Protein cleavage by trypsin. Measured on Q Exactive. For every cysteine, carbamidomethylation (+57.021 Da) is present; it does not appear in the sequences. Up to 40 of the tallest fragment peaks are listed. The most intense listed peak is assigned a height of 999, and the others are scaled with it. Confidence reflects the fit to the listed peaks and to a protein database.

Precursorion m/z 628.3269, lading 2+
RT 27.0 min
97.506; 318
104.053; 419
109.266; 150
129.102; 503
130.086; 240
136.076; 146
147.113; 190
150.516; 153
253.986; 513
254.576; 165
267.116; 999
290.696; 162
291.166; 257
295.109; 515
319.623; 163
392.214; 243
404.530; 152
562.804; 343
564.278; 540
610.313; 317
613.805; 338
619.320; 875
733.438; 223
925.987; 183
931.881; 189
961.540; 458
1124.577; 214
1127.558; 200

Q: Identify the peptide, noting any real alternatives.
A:
1. MYIDRGKTGSK | firm

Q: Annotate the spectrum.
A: {"104.053": "Imm-M", "129.102": "y1-H2O", "130.086": "y1-NH3", "136.076": "Imm-Y", "147.113": "y1", "267.116": "a2", "291.166": "y3", "295.109": "b2", "392.214": "y4", "562.804": "y10++", "619.320": "precursor-H2O++", "733.438": "y7", "961.540": "y9"}